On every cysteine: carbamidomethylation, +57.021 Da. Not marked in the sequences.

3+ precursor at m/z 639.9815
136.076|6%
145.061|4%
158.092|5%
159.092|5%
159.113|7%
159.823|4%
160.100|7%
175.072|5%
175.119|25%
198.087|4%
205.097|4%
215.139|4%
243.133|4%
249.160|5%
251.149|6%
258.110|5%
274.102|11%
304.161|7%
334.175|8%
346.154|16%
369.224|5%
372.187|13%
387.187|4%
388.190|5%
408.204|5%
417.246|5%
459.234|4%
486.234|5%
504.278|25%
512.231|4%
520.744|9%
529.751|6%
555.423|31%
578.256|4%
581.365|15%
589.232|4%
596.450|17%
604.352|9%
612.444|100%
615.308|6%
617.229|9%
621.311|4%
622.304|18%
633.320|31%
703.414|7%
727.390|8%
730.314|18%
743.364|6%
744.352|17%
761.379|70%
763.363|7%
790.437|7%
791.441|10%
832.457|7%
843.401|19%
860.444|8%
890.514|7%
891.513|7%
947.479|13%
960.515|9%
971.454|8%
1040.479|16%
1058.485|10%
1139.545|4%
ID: DSNYHLLQSVQESLER (0.99)
Precursor error: -0.1 ppm; Matched intensity: 50%; Organism: Psylliodes chrysocephalus; Measured neutral mass: 1916.923 Da; Residues the ladder does not order: D1-H5
Fragment matches:
136.08 → Imm-Y
158.09 → y1-NH3
175.07 → a2
175.12 → y1
215.14 → LE-CO internal
243.13 → LE internal
251.15 → HL internal
258.11 → QE internal
304.16 → y2
372.19 → y6-H2O^2+
417.25 → y3
486.23 → b8^2+
504.28 → y4
520.74 → b9-H2O^2+
529.75 → b9^2+
589.23 → a5
615.31 → y5-H2O
617.23 → b5
633.32 → y5
730.31 → b6
743.36 → y6-H2O
744.35 → y6-NH3
761.38 → y6
843.40 → b7
860.44 → y7
947.48 → y8
971.45 → b8
1040.48 → b9-H2O
1058.49 → b9
1139.55 → b10-H2O

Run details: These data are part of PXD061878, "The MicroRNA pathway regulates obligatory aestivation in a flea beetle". This one is from Psylliodes chrysocephalus. Sample conditions: material: whole body, adult females (pool of 4). The proteins had been digested by trypsin. MS2 spectra: HCD, acquired on Q Exactive.